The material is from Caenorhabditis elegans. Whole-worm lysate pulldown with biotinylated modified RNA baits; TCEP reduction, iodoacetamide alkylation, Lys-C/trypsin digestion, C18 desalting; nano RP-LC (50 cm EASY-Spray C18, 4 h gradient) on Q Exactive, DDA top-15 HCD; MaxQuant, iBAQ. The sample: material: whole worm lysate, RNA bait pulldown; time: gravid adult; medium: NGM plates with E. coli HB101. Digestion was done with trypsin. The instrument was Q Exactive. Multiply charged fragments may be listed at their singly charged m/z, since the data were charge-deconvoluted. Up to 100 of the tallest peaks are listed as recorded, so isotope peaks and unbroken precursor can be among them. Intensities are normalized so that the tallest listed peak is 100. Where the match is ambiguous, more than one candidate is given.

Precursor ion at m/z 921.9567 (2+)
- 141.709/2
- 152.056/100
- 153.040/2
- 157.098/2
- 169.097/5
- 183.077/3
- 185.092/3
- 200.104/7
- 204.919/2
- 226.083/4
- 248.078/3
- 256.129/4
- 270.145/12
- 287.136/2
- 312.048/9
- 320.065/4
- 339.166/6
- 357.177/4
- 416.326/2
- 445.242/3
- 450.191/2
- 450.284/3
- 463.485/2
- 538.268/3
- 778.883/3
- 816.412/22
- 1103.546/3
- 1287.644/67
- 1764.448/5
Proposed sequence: AQSPATPSSSLPTDIENK 90%
PTMs: none
Elemental formula: C77H127N21O31
Calculated mass: 1841.9007 Da
Precursor mass error: -1.0 ppm
Matched intensity: 45%
Bond coverage: 4 of 17
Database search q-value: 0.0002
Source protein: Poly(U)-binding-splicing factor rnp-6 (rnp-6, Q9N3S4)
Residues: 345-362
Precursor neutral mass: 1841.899 Da
Order not shown by the fragments: A1-Q2, P4-T6, P7-L11, P12-K18
Peaks accounted for: 816.412 -> y7, 1287.644 -> y12, 200.104 -> b2 +AQ, 287.136 -> b3 +S, 183.077 -> b2-NH3, 538.268 -> b6-H2O, 256.129 -> SPA internal, 270.145 -> PAT internal, 339.166 -> IEN-H2O internal, 357.177 -> IEN internal